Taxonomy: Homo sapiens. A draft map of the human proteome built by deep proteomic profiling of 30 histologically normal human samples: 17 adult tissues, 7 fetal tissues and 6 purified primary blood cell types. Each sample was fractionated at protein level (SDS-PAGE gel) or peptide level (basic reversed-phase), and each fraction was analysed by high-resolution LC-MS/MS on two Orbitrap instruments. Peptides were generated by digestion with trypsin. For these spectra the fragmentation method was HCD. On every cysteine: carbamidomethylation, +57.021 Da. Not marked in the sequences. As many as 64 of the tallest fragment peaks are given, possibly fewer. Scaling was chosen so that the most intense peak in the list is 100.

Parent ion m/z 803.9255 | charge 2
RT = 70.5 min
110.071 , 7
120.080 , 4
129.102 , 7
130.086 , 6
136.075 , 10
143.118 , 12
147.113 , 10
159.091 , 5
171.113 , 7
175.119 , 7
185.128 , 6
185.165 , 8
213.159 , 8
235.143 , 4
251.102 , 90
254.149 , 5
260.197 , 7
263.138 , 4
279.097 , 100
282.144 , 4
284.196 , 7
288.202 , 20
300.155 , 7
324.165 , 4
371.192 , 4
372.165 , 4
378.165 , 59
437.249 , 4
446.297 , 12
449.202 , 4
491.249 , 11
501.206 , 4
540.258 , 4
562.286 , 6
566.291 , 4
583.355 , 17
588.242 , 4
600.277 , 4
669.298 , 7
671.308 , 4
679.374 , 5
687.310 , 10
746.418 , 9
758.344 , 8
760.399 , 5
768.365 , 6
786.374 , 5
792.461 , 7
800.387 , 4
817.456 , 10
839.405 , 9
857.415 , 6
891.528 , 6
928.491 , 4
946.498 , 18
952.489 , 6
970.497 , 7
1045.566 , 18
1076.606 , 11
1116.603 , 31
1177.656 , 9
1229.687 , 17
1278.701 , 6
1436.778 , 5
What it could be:
- DYVLAVEAYHSVIK	0.99
Theoretical neutral mass: 1605.8403 Da
Precursor mass error: -2.4 ppm
Explained intensity: 74%
Protein: Trafficking protein particle complex subunit 12 (TRAPPC12, Q8WVT3)
Residues: 560-573
Organism: Homo sapiens
Observed mass: 1605.836 Da
Order taken from the database: D1-Y2, S11-V12
Peak labels:
m/z 110.071: immonium H
m/z 129.102: y1-18
m/z 130.086: y1-17
m/z 136.075: immonium Y
m/z 143.118: int. AV-28
m/z 147.113: y1
m/z 171.113: int. AV
m/z 185.128: int. LA
m/z 185.165: int. VL-28
m/z 213.159: int. VL
m/z 235.143: int. YV-28
m/z 251.102: a2
m/z 260.197: y2
m/z 263.138: int. YV
m/z 279.097: b2
m/z 282.144: int. AVE-18
m/z 284.196: int. VLA
m/z 300.155: int. AVE
m/z 324.165: int. HSV
m/z 371.192: int. AVEA
m/z 372.165: int. AYH
m/z 378.165: b3
m/z 437.249: int. HSVI
m/z 446.297: y4
m/z 491.249: b4
m/z 501.206: int. EAYH
m/z 562.286: b5
m/z 583.355: y5
m/z 746.418: y6
m/z 817.456: y7
m/z 928.491: y8-18
m/z 946.498: y8
m/z 1045.566: y9
m/z 1116.603: y10
m/z 1229.687: y11